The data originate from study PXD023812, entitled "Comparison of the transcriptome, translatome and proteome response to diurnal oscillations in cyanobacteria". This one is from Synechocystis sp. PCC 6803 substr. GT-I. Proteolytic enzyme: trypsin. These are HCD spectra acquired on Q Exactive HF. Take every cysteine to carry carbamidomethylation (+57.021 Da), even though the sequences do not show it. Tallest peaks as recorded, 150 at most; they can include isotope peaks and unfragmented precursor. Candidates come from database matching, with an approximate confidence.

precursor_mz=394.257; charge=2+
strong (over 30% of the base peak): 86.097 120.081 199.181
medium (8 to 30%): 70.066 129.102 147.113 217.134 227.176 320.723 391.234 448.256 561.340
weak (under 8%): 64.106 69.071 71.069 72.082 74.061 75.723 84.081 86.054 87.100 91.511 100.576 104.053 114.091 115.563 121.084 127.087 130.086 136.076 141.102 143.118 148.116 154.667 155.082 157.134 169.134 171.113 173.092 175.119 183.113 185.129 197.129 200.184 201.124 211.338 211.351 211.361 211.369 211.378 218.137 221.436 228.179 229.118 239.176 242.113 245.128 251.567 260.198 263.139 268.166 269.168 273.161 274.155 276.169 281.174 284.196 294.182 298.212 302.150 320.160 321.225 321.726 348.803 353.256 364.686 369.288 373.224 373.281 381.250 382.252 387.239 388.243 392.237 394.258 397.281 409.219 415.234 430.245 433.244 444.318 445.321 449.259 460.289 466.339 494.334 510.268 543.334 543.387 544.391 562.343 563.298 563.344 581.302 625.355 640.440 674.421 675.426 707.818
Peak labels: 86.097 = imm. L/I, 199.181 = a2, 120.081 = imm. F, 561.340 = y5, 70.066 = imm. P, 448.256 = y4, 227.176 = b2, 391.234 = y3, 147.113 = y1, 217.134 = int. PF-CO, 129.102 = y1-H2O, 381.250 = int. ILGP, 562.343 = y5 13C, 268.166 = int. LGP, 200.184 = a2 13C, 245.128 = int. PF, 130.086 = y1-NH3, 87.100 = imm. L/I 13C, 449.259 = y4 13C, 155.082 = int. GP, 415.234 = int. LGPF, 294.182 = y2, 392.237 = y3 13C, 284.196 = int. ILG, 121.084 = imm. F 13C, 302.150 = int. GPF, 84.081 = imm. K-NH3, 674.421 = y6, 373.224 = y3-H2O, 394.258 = parent++, 494.334 = b5, 127.087 = int. GP-CO, 228.179 = b2 13C, 563.344 = y5 13C2, 382.252 = int. ILGP 13C, 218.137 = int. PF-CO 13C, 171.113 = int. LG, 369.288 = a4, 430.245 = y4-H2O, 71.069 = imm. P 13C, 269.168 = int. LGP 13C, 397.281 = b4, 675.426 = y6 13C, 466.339 = a5, 281.174 = y5++, 276.169 = y2-H2O, 148.116 = y1 13C, 143.118 = int. LG-CO
ID: LILGPFK (0.99)
PTMs: none | Elemental formula: C40H66N8O8 | Monoisotopic mass: 786.5004 Da | Cleavages seen: 6 of 6 | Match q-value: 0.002 | Protein match: Monoglucosyldiacylglycerol epimerase (MgdE, P74167) | Position in protein: 345-351 | Observed mass: 786.499 Da | Residues the ladder does not order: none